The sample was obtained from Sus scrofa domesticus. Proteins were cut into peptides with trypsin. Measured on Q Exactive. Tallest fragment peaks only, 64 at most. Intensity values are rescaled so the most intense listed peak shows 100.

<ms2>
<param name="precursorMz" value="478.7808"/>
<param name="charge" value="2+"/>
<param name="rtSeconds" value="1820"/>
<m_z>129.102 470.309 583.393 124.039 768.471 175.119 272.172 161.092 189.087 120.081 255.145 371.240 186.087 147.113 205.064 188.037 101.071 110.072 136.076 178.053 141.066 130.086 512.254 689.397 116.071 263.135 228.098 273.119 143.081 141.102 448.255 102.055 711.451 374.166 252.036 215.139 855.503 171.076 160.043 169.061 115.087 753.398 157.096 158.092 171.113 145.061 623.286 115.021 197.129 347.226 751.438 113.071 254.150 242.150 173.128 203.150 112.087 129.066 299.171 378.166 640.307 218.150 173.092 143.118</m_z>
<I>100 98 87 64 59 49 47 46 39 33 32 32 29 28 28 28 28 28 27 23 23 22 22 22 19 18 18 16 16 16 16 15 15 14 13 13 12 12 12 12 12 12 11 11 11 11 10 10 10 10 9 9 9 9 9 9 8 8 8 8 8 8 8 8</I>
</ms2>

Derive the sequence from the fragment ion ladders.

The precursor's neutral mass is 955.547 Da, given m/z 478.7808 and charge 2+.

y series, reading in from the C-terminus, initial value water plus a proton (19.018):
y1 175.119: +156.101 = R
y2 272.172: +97.053 = P
y3 371.240: +99.068 = V
y4 470.309: +99.069 = V
y5 583.393: +113.084 = L/I
y6 711.451: +128.058 = Q
y7 768.471: +57.020 = G
y8 855.503: +87.032 = S
Beyond the last y ion, up to the whole peptide (MH+): 101.05 = T

Series: b; read from: N-terminus; start: a proton (1.007):
b2 189.087: +188.080 = a gap consistent with G + M, or S + T
b4 374.166: +185.079 = a gap consistent with A + N, or G + Q

The matched peptide is TSGQIVVPR, calculated mass 955.545 Da. Note that the steps do not separate L from I.

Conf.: 99%
Interpreted peaks: [(101.071, "imm(Q)"), (112.087, "imm(R-NH3)"), (158.092, "y1-NH3+"), (161.092, "a2+"), (171.076, "b2-H2O+"), (175.119, "y1+"), (189.087, "b2+"), (228.098, "b3-H2O+"), (255.145, "y2-NH3+"), (272.172, "y2+"), (273.119, "int SGQ"), (299.171, "int GQI"), (371.240, "y3+"), (374.166, "b4+"), (470.309, "y4+"), (583.393, "y5+"), (711.451, "y6+"), (751.438, "y7-NH3+"), (768.471, "y7+"), (855.503, "y8+")]